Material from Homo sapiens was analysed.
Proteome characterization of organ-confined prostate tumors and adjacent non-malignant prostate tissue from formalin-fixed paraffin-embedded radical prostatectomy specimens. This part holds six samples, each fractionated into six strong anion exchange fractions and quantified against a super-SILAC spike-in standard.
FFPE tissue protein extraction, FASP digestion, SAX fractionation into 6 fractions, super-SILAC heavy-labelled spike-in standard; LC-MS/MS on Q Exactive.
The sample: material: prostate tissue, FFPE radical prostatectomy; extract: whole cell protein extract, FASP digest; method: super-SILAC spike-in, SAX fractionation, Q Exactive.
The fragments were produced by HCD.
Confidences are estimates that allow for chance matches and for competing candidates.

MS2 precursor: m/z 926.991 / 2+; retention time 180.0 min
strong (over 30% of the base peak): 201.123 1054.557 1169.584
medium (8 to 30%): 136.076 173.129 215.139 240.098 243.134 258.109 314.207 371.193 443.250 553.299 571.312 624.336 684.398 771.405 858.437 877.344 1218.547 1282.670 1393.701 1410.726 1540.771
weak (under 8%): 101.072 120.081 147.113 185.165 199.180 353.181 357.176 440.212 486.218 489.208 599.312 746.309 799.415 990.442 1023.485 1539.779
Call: SIIEQLDPVSFSNYLK
How sure: secure, 99%
Chemical formula: C85H133N19O27; Calculated monoisotopic mass: 1851.9618 Da; Explained intensity: 88%; Protein: Protein MEMO1 (MEMO1, Q9Y316); Protein positions: 222-237; Species: Homo sapiens; Observed mass: 1851.967 Da; Order not fixed by the main ion series: S1-I2, P8-V9, S12-L15
Explained peaks: y9 at 1054.557, b2 at 201.123, y10 at 1169.584, y11 at 1282.670, y7 at 858.437, a2 at 173.129, internal-IEQ at 371.193, b3 at 314.207, internal-IE at 243.134, b5 at 571.312, b4 at 443.250, y5 at 624.336, internal-EQ at 258.109, y12-NH3 at 1393.701, internal-EQ-H2O at 240.098, y12 at 1410.726, b5-H2O at 553.299, imm(Y) at 136.076, y6 at 771.405, internal-IE-CO at 215.139, y13 M+1 at 1540.771, b6 at 684.398, imm(F) at 120.081, y13 at 1539.779, y1 at 147.113, imm(Q) at 101.072, internal-IEQ-H2O at 353.181, internal-QLD at 357.176, b7 at 799.415, internal-EQLD at 486.218